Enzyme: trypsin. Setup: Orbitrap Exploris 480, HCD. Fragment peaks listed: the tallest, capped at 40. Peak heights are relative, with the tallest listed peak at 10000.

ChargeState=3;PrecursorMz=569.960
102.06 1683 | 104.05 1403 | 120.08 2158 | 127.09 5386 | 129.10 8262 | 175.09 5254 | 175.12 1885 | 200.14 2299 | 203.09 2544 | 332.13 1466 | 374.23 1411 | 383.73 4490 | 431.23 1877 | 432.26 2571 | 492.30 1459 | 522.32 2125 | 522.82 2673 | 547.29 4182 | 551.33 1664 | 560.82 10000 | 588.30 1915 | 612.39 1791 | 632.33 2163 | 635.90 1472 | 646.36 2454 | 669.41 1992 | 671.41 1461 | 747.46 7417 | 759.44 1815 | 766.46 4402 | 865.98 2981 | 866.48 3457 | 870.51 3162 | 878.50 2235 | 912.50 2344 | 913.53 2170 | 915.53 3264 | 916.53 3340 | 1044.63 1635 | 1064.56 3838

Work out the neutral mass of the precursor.
The expression (m/z − 1.00728) × 3 evaluates to 1706.858 Da.

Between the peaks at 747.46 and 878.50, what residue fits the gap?
Here the gap is 131.04, a match for methionine (M) with its residue mass of 131.04.

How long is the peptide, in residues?
Residue count: 15.

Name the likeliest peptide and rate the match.
AMELAQGEMPVTFRK
Certainty: secure
Next best: -

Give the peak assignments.
102.06  immonium E
104.05  immonium M
120.08  immonium F
129.10  y1-H2O
175.09  a2
203.09  b2
332.13  b3
374.23  y6^2+
551.33  y4
588.30  y10-NH3^2+
632.33  y11^2+
747.46  y6
878.50  y7
1064.56  y9
Further peaks fit a co-eluting peptide: KSGASIDDTELIKGVLVDKER, 4+, precursor 569.07. Ions: y1 175.12, b5 431.23, y3 432.26, y4 547.29, y5 646.36, y6 759.44, y8 915.53